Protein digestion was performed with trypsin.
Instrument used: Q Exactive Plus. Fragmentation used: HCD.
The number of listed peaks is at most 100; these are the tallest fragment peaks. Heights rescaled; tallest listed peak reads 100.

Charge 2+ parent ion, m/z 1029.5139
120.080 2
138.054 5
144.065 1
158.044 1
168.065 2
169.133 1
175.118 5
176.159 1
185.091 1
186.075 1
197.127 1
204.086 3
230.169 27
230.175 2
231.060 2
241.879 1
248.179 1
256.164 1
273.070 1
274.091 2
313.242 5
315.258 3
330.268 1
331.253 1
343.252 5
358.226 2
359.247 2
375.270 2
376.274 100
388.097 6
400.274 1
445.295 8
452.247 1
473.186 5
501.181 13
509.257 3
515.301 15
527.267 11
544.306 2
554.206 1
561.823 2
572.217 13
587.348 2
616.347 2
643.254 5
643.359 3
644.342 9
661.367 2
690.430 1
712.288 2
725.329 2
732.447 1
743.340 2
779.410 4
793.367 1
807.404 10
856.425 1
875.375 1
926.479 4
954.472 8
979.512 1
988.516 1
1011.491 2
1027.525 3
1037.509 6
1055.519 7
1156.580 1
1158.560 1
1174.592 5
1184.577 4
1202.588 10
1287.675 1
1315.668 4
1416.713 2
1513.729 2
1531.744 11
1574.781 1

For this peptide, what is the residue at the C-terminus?
Lysine, symbol K.

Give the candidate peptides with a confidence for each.
* [+229.1629]-IGDEYFTFITDC[+47.9847]K[+229.1629] (90%)

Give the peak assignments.
y1	376.274
whole tag	230.169
b3	515.301
b11	1531.744
y2	527.267
b5	807.404
b8	1202.588
b4	644.342
b6	954.472
b7	1055.519
b7-H2O	1037.509
a8	1174.592
b1	343.252
a5	779.410
a6	926.479
b9	1315.668
b8-H2O	1184.577
a7	1027.525
a1	315.258
y2-H2O	509.257
y4	743.340
b11-H2O	1513.729
a4	616.347
y4-H2O	725.329
b10	1416.713
y1-NH3	359.247
Imm-F	120.080
a9	1287.675
b2	400.274
y5	856.425

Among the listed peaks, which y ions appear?
y1, y2, y4 and y5.